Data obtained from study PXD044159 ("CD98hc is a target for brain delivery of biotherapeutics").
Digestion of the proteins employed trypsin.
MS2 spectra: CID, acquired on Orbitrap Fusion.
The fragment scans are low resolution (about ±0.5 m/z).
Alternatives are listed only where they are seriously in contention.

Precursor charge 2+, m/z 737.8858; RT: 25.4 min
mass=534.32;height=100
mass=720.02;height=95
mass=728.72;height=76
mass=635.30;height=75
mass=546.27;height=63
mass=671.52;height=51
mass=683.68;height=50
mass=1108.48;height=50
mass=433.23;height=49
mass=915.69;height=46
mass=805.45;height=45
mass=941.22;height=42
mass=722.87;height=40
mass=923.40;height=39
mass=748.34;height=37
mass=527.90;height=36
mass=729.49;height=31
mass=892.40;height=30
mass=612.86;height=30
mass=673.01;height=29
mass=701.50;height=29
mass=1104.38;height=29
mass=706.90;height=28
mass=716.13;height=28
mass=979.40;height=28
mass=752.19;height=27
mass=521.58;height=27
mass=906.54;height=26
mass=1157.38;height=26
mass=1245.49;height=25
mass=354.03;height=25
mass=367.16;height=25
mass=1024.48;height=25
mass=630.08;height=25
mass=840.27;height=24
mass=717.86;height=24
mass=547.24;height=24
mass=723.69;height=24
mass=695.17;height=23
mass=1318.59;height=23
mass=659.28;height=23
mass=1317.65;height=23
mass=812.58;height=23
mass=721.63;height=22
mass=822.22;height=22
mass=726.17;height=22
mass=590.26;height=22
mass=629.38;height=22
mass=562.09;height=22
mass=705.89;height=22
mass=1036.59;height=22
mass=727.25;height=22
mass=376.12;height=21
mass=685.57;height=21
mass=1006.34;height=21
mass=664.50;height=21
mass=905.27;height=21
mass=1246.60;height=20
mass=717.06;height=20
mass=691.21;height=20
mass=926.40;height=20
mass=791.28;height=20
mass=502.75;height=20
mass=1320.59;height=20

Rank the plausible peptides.
YSTSGSSGLTTGK(tmt)
How sure: very strong, 99%

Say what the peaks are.
mz,ion
376.12,y1+
433.23,y2+
534.32,y3+
635.30,y4+
748.34,y5+
805.45,y6+
892.40,y7+
979.40,y8+
1036.59,y9+
612.86,y11++
840.27,b9+
941.22,b10+
822.22,b9-H2O+
728.72,parent-H2O++

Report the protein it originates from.
MICOS complex subunit MIC60 (IMMT, Q16891), residues 33 to 45.